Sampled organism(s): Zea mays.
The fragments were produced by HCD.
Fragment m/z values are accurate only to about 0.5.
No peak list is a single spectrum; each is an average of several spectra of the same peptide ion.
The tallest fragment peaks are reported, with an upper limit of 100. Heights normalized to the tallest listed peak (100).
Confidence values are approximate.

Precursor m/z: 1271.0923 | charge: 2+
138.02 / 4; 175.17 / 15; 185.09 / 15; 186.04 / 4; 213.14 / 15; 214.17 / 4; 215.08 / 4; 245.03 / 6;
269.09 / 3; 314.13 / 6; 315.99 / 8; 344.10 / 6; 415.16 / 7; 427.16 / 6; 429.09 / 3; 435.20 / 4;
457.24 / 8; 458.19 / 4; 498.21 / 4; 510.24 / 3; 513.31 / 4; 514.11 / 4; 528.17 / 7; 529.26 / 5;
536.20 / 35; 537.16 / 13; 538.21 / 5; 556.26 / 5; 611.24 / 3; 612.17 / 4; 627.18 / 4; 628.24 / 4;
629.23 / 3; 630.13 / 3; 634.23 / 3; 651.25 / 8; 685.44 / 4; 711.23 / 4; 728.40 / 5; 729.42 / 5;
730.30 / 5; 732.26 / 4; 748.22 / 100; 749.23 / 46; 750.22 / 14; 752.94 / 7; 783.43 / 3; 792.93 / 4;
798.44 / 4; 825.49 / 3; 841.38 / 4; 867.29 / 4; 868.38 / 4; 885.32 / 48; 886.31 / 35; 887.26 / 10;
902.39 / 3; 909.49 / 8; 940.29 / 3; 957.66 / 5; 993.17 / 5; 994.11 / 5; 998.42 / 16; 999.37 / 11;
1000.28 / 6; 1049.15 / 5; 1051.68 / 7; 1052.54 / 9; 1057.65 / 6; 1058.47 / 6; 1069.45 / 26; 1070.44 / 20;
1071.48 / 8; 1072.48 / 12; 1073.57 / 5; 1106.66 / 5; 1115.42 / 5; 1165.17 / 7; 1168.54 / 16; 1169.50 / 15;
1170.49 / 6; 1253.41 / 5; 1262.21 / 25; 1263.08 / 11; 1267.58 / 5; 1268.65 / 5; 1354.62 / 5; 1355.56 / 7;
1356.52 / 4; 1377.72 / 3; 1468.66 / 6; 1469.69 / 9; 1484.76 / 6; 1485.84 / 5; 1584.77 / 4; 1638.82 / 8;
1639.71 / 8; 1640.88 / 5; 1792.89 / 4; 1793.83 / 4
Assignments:
y(1)	175.17
y(3)	435.20
y(4)	536.20
y(5)	651.25
y(6)	748.22
y(7)	885.32
y(8)	998.42
y(9)	1069.45
y(10)	1168.54
y(11)	1267.58
y(12)	1354.62
y(13)	1469.69
y(14)	1584.77
y(14)^2	792.93
y(20)^2	1115.42
y(21)^2	1165.17
b(2)	213.14
b(4)	427.16
b(5)	556.26
b(6)	627.18
b(7)	728.40
b(10)	1072.48
b(17)	1793.83
y(6)-H2O	730.30
y(7)-H2O	867.29
y(9)-NH3	1052.54
b(8)-NH3	825.49
b(9)-NH3	940.29
b(13)-H2O	1355.56
b(16)-H2O	1638.82
a(2)	185.09
a(5)	528.17
p-H2O^2	1262.21
y(4) isotope	537.16
y(6) isotope	749.23
y(8) isotope	999.37
y(9) isotope	1070.44
b(10) isotope	1073.57
Putative peptide: LVVDEATNDDN[Deamidated]SVVALHPDTMER
How sure: 99%
Modified residues: deamidation on N11 | Elemental formula: C105H169N29O42S | Intensity explained: 60%